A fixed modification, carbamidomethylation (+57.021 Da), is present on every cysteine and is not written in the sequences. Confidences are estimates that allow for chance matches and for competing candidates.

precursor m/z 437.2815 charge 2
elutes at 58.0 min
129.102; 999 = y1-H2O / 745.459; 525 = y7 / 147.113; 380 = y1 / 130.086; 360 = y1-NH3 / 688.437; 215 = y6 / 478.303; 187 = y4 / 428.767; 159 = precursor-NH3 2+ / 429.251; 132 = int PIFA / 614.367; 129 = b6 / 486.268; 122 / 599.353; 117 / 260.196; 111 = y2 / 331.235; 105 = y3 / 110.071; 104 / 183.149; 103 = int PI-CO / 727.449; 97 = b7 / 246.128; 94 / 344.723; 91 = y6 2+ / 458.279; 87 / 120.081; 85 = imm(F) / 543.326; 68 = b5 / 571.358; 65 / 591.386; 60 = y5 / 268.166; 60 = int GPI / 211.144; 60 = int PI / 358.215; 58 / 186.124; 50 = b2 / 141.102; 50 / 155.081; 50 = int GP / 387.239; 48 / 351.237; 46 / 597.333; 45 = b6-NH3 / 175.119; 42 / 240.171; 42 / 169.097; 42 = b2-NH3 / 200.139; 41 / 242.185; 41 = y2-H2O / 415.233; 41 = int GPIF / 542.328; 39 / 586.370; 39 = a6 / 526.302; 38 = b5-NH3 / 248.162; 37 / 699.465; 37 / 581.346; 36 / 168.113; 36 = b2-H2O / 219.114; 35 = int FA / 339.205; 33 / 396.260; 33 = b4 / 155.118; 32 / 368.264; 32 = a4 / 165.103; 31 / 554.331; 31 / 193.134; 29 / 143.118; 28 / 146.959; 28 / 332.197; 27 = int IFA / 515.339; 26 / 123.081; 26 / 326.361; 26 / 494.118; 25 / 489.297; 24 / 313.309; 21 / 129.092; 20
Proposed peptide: KGPIFALK [99%]
Elemental formula: C43H72N10O9; Calculated mass: 872.5484 Da; Specificity: one end was not made by the enzyme; Order not shown by the fragments: none

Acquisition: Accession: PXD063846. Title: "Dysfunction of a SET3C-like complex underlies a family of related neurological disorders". In terms of species, the sample is from Mus musculus. Recorded for this sample: strain: Flp-In T-REx 293; material: cells; genotype: TBLR1 knockout; treatment: bait: wild-type TBLR1-mCherry. Digestion enzyme: trypsin. Fragmentation technique: HCD.